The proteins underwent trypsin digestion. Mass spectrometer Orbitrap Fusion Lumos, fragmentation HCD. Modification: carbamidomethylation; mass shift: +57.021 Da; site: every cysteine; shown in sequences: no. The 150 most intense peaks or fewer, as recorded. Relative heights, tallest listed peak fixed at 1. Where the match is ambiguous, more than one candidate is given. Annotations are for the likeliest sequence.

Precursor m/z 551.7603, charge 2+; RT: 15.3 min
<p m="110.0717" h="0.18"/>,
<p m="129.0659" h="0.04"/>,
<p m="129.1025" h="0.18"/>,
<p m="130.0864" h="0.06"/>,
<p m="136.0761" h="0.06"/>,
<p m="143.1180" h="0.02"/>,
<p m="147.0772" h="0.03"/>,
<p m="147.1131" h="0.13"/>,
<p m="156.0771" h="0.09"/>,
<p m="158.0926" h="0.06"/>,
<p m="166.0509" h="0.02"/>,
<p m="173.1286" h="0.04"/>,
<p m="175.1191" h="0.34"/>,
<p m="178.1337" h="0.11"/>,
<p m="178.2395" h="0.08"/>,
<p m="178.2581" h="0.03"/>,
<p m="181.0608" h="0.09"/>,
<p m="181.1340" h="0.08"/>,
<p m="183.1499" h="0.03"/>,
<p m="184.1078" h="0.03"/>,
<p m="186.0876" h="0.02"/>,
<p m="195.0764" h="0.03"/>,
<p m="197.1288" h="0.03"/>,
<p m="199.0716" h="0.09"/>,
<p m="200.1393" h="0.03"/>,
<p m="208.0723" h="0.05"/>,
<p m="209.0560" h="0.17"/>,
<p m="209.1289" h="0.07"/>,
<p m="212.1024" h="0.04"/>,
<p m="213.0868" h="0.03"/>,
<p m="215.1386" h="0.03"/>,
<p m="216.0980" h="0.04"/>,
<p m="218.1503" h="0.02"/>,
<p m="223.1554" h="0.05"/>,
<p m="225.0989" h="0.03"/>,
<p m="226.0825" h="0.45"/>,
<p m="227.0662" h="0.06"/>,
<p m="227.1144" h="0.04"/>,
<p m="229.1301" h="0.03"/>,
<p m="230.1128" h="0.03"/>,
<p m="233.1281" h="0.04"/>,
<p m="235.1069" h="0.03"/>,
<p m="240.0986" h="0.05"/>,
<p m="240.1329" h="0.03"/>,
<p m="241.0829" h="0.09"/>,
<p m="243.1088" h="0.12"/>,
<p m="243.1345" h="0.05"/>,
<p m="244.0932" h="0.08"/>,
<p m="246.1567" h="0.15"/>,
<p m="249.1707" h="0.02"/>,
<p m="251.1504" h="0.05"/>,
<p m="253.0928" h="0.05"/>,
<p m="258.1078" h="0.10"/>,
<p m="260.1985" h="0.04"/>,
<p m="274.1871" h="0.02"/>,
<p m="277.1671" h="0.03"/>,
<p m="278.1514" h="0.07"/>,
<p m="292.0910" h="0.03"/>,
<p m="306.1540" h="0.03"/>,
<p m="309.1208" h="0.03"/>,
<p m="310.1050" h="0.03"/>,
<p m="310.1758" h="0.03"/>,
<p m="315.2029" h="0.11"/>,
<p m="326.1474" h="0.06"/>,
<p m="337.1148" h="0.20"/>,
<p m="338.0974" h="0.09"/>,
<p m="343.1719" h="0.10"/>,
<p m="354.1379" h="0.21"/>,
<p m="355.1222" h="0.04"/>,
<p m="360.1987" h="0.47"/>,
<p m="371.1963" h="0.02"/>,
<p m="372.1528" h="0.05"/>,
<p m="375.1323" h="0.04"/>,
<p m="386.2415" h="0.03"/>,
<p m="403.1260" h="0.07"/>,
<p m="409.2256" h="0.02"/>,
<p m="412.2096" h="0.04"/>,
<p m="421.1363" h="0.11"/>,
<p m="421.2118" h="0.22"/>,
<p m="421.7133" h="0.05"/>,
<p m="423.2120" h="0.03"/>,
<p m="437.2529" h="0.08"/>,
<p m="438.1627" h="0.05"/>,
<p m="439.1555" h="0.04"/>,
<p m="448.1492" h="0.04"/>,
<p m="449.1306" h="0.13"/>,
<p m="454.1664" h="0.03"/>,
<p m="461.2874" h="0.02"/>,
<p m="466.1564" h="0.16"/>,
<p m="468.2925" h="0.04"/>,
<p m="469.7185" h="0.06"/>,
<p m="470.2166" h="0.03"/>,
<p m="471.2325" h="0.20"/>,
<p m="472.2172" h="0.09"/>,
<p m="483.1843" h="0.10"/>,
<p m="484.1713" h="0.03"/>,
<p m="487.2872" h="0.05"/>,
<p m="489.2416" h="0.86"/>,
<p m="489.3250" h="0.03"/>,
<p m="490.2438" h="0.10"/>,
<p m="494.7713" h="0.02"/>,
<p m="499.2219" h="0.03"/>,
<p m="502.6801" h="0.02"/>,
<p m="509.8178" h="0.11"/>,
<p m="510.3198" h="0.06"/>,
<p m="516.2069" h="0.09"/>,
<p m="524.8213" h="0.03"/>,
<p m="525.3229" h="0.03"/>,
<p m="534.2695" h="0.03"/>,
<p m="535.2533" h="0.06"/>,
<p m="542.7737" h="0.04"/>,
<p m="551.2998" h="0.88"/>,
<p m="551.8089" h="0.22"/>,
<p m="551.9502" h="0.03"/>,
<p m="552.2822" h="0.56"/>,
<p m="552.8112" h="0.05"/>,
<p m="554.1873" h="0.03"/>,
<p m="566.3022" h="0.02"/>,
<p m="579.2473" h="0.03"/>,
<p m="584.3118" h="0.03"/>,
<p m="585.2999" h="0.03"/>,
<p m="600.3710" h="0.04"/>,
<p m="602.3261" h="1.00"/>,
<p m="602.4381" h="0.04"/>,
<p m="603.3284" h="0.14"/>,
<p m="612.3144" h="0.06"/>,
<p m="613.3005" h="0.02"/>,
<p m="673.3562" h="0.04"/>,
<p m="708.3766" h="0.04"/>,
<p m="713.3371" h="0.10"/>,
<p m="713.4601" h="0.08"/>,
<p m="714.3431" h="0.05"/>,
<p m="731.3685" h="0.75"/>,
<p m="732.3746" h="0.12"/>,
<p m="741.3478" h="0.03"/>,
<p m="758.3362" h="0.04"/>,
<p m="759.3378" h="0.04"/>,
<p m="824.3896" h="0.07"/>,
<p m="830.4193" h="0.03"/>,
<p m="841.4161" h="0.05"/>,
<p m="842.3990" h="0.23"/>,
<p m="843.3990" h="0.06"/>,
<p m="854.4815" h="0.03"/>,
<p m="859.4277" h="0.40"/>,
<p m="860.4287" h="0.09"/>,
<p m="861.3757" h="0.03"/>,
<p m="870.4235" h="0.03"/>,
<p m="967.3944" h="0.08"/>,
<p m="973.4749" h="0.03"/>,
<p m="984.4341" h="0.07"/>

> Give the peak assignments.
ion	m/z
y1-NH3	158.09
y1	175.12
NA internal	186.09
EL-CO internal	215.14
a2	216.10
b2-H2O	226.08
b2-NH3	227.07
y2-NH3	229.13
QE-CO internal	230.11
QE-H2O internal	240.10
NQ internal	243.11
EL internal	243.13
b2	244.09
y2	246.16
QE internal	258.11
y3-NH3	343.17
b3-H2O	354.14
b3-NH3	355.12
y3	360.20
b3	372.15
y7-H2O(2+)	421.21
y7-H2O(2+) isotope	421.71
y4-H2O	471.23
y4-NH3	472.22
b4-H2O	483.18
b4-NH3	484.17
y4	489.24
y4 isotope	490.24
y5-H2O	584.31
y5-NH3	585.30
y5	602.33
y5 isotope	603.33
y6	731.37
y6 isotope	732.37
y7-H2O	841.42
y7-NH3	842.40
y7-NH3 isotope	843.40
y7	859.43
y7 isotope	860.43
y8	973.47

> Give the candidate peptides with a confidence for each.
ENQELENAR
Estimated confidence: high, 99%

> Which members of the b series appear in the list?
b2 and b3.

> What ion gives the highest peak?
m/z: 602.3261 | Ion: y5 | Description: the last 5 residues (LENAR), charge 1+

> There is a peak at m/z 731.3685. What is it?
The annotation at m/z 731.3685 is y6, which stands for the last 6 residues (ELENAR), charge 1+.